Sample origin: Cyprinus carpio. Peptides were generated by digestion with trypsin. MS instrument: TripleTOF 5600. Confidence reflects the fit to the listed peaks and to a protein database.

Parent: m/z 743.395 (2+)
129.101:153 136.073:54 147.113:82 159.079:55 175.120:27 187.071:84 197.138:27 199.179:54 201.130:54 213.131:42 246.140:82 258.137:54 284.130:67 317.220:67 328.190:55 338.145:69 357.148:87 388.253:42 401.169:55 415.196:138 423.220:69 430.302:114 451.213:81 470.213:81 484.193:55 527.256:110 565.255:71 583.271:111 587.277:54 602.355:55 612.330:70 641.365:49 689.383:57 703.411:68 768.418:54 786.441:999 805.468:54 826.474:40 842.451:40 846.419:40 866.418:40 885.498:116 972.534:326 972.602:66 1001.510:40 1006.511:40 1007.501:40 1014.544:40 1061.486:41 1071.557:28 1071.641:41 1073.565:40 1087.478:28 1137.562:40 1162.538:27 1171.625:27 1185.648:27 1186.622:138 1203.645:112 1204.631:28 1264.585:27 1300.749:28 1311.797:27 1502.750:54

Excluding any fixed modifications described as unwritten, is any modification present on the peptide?
Modifications to report: none.

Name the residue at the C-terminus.
K, lysine.

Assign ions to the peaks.
147.113 y1 +K
317.220 y3 +GI
430.302 y4 +I
602.355 y6 +GD
689.383 y7 +S
786.441 y8 +P
885.498 y9 +V
972.534 y10 +S
1186.622 y12 +DV
187.071 b2 +GE
129.101 y1-H2O
768.418 y8-H2O
641.365 y13-H2O 2+
583.271 b6-H2O
866.418 b9-H2O
159.079 a2

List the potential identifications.
#1 GEIDVSVPSGDIGIK, 0.99